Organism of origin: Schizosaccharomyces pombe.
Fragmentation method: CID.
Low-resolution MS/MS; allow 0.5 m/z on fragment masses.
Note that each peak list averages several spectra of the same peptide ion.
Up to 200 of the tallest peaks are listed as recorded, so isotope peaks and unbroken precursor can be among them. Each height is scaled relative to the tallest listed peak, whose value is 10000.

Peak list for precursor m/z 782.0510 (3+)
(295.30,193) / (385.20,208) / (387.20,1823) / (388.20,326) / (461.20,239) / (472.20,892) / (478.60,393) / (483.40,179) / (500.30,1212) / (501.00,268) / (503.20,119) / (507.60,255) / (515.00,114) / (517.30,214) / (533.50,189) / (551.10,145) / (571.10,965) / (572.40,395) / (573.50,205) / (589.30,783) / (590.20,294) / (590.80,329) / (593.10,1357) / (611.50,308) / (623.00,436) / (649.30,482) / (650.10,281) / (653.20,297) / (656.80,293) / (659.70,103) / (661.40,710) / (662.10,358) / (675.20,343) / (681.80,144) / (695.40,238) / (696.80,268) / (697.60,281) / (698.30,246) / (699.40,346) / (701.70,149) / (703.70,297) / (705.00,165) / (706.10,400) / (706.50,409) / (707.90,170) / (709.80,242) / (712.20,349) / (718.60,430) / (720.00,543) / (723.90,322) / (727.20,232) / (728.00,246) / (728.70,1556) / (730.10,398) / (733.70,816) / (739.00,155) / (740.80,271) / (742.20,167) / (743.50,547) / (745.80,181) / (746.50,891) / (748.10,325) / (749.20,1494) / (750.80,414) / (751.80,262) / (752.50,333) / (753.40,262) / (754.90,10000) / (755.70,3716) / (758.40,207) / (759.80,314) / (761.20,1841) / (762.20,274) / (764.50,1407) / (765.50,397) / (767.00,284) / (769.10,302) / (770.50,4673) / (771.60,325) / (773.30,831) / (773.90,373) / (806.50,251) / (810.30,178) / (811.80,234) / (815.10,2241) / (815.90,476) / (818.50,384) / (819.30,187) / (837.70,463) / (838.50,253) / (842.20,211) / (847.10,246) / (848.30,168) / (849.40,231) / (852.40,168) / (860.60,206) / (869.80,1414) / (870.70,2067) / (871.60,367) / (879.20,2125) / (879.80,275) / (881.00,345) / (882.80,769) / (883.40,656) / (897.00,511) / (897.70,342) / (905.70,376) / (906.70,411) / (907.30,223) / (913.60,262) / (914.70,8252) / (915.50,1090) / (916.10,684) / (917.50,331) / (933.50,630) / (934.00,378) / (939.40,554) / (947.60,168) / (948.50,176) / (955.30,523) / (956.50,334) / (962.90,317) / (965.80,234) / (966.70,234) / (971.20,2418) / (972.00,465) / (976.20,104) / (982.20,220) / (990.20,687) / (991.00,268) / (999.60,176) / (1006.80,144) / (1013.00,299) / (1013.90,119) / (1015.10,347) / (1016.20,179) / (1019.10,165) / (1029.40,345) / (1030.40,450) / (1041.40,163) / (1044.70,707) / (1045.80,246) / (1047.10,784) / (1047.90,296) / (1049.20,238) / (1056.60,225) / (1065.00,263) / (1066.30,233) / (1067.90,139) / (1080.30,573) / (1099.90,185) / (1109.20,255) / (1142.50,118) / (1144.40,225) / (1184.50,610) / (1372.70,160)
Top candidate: QGAM[Oxidation]IAQAM[Oxidation]ILTQHNDQLNSK, 99%
Mods: oxidation on M4 and oxidation on M9
Share of listed intensity explained: 39%
Bond coverage: 8 of 20
Protein: 26S proteasome regulatory subunit rpn2 (rpn2, O74762)
Location: 668-688
Stretches of unproven order: Q1-M4, A8-L11, T12-H14, N15-D16, L18-K21
Explained peaks:
- 387.20: b4-NH3+
- 388.20: b4-NH3+ isotope
- 461.20: y4+
- 500.30: b5-NH3+
- 517.30: b5+
- 589.30: y5+
- 590.20: y5+ isotope
- 593.10: y10++
- 754.90: b14-H2O++
- 770.50: y13-H2O++ or b8-NH3+
- 815.10: y14++
- 818.50: y7+
- 879.20: y15++
- 914.70: y16++
- 971.20: y17++
- 1184.50: y10+